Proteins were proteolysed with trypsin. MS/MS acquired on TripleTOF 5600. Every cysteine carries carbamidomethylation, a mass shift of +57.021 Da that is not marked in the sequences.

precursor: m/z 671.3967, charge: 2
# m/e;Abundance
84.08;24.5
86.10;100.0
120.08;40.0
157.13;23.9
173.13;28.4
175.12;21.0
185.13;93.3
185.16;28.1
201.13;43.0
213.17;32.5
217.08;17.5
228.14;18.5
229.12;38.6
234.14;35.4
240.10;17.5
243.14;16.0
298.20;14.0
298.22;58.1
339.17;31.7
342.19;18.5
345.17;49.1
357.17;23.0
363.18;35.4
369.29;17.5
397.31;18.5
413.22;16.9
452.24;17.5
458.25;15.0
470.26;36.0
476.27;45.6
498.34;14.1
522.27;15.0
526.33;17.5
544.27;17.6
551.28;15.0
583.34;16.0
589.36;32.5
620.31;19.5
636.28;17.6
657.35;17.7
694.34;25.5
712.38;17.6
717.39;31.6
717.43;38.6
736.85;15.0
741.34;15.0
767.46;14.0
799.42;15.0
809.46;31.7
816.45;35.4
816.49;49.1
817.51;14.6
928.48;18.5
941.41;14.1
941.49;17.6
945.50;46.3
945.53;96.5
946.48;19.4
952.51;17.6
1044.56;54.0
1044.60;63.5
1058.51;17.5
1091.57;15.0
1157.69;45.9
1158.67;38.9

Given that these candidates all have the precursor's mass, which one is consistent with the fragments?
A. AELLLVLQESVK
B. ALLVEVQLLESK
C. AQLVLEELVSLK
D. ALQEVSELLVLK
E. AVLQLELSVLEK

ALLVEVQLLESK, candidate B.

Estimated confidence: very strong, 99%
Fragment ions: 86.10 [imm(L/I)]; 185.13 [b2]; 234.14 [y2]; 298.22 [b3]; 345.17 [y3-H2O]; 363.18 [y3]; 476.27 [y4]; 526.33 [b5]; 589.36 [y5]; 717.43 [y6]; 816.49 [y7]; 928.48 [y8-NH3]; 945.53 [y8]; 1044.60 [y9]; 1157.69 [y10]